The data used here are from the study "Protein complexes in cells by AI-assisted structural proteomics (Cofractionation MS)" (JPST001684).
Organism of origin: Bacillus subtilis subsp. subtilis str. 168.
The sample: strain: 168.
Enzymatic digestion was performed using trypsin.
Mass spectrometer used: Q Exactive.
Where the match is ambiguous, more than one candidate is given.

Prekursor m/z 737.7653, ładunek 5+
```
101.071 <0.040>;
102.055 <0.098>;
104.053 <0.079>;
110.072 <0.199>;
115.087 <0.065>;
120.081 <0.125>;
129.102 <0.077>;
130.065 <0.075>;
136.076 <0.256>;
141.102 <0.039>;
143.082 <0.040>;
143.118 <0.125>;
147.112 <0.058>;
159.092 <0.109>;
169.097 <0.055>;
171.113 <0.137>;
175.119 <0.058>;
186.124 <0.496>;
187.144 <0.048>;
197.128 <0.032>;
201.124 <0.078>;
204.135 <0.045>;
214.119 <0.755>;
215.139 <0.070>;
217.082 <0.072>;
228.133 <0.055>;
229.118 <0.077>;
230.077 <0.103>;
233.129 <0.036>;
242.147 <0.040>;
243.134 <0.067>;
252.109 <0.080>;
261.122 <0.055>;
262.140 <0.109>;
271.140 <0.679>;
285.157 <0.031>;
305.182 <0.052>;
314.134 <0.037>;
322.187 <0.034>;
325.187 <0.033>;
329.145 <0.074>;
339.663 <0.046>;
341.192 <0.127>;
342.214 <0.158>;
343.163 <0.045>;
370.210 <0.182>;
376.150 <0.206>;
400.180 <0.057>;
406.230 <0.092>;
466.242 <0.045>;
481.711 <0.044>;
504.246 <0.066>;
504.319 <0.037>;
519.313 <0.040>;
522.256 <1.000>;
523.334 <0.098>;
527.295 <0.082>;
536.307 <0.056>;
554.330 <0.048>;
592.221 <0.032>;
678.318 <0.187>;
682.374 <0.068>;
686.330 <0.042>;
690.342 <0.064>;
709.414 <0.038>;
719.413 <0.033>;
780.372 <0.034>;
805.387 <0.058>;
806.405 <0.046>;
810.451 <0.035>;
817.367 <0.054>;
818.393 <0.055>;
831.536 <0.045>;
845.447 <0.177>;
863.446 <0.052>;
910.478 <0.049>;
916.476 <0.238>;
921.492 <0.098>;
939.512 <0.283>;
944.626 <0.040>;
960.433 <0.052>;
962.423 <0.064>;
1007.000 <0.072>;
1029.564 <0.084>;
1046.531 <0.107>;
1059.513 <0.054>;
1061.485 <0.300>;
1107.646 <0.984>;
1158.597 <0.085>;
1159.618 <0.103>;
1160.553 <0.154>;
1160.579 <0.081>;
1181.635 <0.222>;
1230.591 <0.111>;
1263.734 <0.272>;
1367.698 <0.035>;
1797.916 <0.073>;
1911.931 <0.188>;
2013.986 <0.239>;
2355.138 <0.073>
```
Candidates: {"AALNNPEVEVVAVNDLTDANMLAHLLQYDSVHGK and an aluminium ion in place of three protons (+23.958 Da), position not fixed by the fragments": "fairly high"}
Protein: Glyceraldehyde-3-phosphate dehydrogenase 1 (gapA, P09124); Residues: 20-53; Neutral mass: 3683.790 Da
Peaks accounted for: 101.071 is imm Q, 102.055 is imm E, 104.053 is imm M, 110.072 is imm H, 115.087 is a2, 129.102 is y1-H2O, 136.076 is imm Y, 143.082 is b2, 147.112 is y1, 186.124 is y2-H2O, 204.135 is y2, 341.192 is y3, 342.214 is a4, 370.210 is b4, 466.242 is b5-H2O, 527.295 is y5, 805.387 is y7, 863.446 is y15++, 962.423 is b9, 1007.000 is y18++, 1046.531 is y9, 1061.485 is b10, 1159.618 is y10, 1160.553 is b11, 1367.698 is y12, 1911.931 is y17, 2355.138 is y21